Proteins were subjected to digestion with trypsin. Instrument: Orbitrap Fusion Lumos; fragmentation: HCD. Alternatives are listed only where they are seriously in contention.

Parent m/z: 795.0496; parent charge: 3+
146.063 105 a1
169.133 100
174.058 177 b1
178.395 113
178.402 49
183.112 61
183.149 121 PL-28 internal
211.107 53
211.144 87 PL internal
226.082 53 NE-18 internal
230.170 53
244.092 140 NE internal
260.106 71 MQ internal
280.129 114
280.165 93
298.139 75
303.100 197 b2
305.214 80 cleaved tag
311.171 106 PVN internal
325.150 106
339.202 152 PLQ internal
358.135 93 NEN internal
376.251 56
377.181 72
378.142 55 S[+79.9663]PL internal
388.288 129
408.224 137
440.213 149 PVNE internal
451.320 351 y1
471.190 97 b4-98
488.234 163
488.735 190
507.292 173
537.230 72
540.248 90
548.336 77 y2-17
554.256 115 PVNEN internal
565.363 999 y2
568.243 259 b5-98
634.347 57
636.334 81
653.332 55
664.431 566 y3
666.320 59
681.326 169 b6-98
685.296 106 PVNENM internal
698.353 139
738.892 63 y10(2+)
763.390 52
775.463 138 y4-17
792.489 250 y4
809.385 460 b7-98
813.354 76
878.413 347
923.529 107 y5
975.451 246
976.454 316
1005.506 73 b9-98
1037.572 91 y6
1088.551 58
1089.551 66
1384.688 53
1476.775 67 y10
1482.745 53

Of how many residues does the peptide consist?
17 amino acid residues.

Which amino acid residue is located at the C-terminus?
Lysine, written K.

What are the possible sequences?
- [+42.0106]-MEVS[+79.9663]PLQPVNENMQVNK[+304.2071] (prob. 99%)